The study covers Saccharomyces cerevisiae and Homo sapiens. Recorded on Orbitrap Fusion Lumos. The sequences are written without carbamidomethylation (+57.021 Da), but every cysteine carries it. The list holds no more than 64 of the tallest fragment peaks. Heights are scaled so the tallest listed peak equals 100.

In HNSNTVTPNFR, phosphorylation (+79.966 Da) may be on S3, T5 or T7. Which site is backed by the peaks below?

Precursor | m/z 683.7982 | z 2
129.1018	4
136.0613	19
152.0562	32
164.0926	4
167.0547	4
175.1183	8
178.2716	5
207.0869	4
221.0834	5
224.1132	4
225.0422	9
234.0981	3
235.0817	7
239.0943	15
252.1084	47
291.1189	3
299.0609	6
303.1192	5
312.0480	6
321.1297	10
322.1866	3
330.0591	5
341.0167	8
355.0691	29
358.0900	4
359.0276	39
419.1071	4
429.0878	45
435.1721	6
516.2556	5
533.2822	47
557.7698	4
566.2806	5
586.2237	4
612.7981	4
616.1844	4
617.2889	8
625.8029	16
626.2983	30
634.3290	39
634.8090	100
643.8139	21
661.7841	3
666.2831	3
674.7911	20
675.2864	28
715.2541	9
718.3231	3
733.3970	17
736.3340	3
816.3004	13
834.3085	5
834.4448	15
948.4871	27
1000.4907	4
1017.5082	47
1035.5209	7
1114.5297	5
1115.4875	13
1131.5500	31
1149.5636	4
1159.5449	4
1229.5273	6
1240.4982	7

Agreement with b(3) at 419.1071, y(7) at 834.4448 and y(8) at 948.4871 is found for S3 but not for T5. Modification at S3 explains y(5) at 634.3290, y(6) at 733.3970 and y(8) at 948.4871; modification at T7 does not. It sits on S3: HNS[+79.9663]NTVTPNFR.

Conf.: secure, 99%
Fragment assignments: precursor-H3PO4 2+ (634.8090), y(4) (533.2822), b(2) (252.1084), y(9)-H3PO4 (1017.5082), y(5) (634.3290), y(10)-H3PO4 (1131.5500), precursor-NH3 2+ (675.2864), y(8) (948.4871), precursor-H2O 2+ (674.7911), y(6) (733.3970), y(7) (834.4448), b(7)-H2O (816.3004), y(9) (1115.4875), b(3)-H3PO4 (321.1297), b(6)-H2O (715.2541), y(1) (175.1183), b(2)-NH3 (235.0817), y(10) (1229.5273), b(4)-H3PO4 (435.1721), y(10)-H3PO4 2+ (566.2806), y(4)-NH3 (516.2556), b(7) (834.3085), b(5)-H2O (616.1844), b(3) (419.1071), a(2) (224.1132), b(7)-H3PO4 (736.3340), b(2)-H2O (234.0981), y(2) (322.1866)